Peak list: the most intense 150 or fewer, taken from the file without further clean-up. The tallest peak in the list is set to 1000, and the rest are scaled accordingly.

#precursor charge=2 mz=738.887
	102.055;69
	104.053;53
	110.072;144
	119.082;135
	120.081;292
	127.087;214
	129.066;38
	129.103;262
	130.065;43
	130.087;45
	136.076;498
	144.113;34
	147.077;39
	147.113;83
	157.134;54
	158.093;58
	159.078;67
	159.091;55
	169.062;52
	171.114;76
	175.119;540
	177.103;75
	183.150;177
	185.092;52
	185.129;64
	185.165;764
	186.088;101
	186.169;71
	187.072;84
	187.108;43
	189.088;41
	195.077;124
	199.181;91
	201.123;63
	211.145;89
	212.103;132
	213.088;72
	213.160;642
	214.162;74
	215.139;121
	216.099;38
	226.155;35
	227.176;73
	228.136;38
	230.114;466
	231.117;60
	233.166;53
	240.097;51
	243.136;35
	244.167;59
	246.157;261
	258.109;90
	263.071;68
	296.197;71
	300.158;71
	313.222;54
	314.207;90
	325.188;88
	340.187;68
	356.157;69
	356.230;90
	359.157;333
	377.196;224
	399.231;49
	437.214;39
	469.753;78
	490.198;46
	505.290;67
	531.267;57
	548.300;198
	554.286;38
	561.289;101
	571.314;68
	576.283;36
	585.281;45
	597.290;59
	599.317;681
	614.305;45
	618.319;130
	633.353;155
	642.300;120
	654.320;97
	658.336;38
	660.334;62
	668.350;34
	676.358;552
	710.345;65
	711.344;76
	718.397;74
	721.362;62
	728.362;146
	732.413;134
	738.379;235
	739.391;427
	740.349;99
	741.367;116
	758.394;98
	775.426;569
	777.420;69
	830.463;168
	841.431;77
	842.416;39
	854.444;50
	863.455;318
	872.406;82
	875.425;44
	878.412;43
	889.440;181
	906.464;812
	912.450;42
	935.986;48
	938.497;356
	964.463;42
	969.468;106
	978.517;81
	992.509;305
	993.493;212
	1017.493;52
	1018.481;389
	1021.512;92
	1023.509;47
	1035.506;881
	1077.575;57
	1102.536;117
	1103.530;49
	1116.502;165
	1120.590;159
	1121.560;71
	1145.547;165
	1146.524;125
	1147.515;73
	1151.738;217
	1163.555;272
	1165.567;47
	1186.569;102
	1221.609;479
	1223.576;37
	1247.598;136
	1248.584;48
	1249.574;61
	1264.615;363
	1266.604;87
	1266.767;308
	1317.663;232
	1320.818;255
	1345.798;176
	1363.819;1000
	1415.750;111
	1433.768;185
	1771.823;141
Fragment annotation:
- y1 +R, 175.119
- y2 +A, 246.157
- y3 +M, 377.196
- y4 +K[Carbamyl], 548.300
- y5 +Q, 676.358
- y6 +V, 775.426
- y7 +M, 906.464
- y8 +E, 1035.506
- y9 +Q, 1163.555
- y10 +T, 1264.615
- b2 +VL, 213.160
- b3 +T, 314.207
- b5 +QE, 571.314
- y1-NH3, 158.093
- y4-NH3, 531.267
- y6-NH3, 758.394
- y7-NH3, 889.440
- y8-H2O, 1017.493
- y8-NH3, 1018.481
- y9-H2O, 1145.547
- y9-NH3, 1146.524
- y10-NH3, 1247.598
- b3-H2O, 296.197
- b5-NH3, 554.286
- b8-NH3, 912.450
- a2, 185.165
- TQE internal, 359.157
- TQEM internal, 490.198
- imm. E, 102.055
- imm. M, 104.053
- a2 iso1, 186.169
- b2 iso1, 214.162
Possible peptides:
  VLTQEMVQK[Carbamyl]MAR	90%
Molecular formula: C61H109N19O19S2; Calculated mass: 1475.7589 Da; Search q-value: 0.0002; Protein match: NADP-dependent malic enzyme (TUM16652_17440, A0ABD0BNR8); Protein's organism: Enterobacter cloacae; Stretches of unproven order: V1-L2

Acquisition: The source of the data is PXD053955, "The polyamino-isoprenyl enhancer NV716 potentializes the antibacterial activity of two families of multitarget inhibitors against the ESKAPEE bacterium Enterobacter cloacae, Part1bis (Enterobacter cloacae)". The specimen is from Enterobacter cloacae. Sample conditions: strain: ATCC 23355; material: cell lysate; extract: streptavidin enrichment of click-labelled proteins. The protease here was trypsin. Mass spectrometer used: Q Exactive Plus. These are deconvoluted peaks, so an ion of higher charge, the precursor included, can appear at its 1+ m/z.